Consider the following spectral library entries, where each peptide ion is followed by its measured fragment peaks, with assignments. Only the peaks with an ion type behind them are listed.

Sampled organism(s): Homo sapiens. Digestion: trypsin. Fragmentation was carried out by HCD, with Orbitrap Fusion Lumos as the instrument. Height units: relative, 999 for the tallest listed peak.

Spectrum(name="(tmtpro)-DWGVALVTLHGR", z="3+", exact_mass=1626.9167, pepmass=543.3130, peaks={110.071: (53, "imm. H"), 157.134: (63, "int. AL-CO"), 173.129: (13, "int. VT-CO"), 175.119: (72, "y1"), 185.103: (38, "y3^2"), 185.129: (44, "int. AL"), 185.165: (42, "int. LV-CO"), 195.088: (16, "int. HG"), 201.123: (23, "int. VT"), 213.160: (14, "int. LV"), 232.140: (94, "y2"), 241.645: (20, "y4^2"), 251.150: (20, "int. LH"), 284.197: (13, "int. VAL"), 292.169: (71, "y5^2"), 341.704: (51, "y6^2"), 352.173: (85, "y3-NH3"), 352.198: (32, "int. TLH"), 369.200: (207, "y3"), 385.245: (13, "int. ALVT"), 398.246: (19, "y7^2"), 420.242: (156, "b1"), 433.764: (15, "y8^2"), 451.267: (18, "int. VTLH"), 465.257: (16, "y4-NH3"), 482.284: (183, "y4"), 565.321: (17, "y5-H2O"), 566.305: (33, "y5-NH3"), 578.327: (19, "a2"), 583.331: (658, "y5"), 606.321: (73, "b2"), 635.348: (20, "a3"), 645.333: (13, "b3-H2O"), 663.343: (999, "b3"), 664.389: (26, "y6-H2O"), 665.378: (16, "y6-NH3"), 682.399: (513, "y6"), 734.416: (118, "a4"), 762.411: (459, "b4"), 778.463: (15, "y7-NH3"), 795.483: (250, "y7"), 805.454: (23, "a5"), 833.448: (550, "b5"), 848.510: (13, "y8-H2O"), 849.499: (16, "y8-NH3"), 866.520: (276, "y8"), 918.536: (17, "a6"), 946.531: (132, "b6"), 965.588: (17, "y9"), 1022.609: (19, "y10")})
How sure: very strong, 99%

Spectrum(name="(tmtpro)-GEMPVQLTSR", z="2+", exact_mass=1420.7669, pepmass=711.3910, peaks={175.119: (346, "y1"), 346.172: (151, "y3-NH3"), 362.236: (93, "b1"), 363.198: (173, "y3"), 476.283: (74, "y4"), 491.279: (457, "b2"), 587.314: (79, "y5-NH3"), 604.341: (96, "y5"), 622.320: (999, "b3"), 702.386: (349, "prec-H2O^2"), 790.444: (79, "a5"), 800.461: (530, "y7"), 818.440: (453, "b5"), 918.501: (75, "a6"), 931.502: (690, "y8"), 946.499: (414, "b6"), 1059.583: (158, "b7"), 1060.545: (167, "y9")})
How sure: very strong, 99%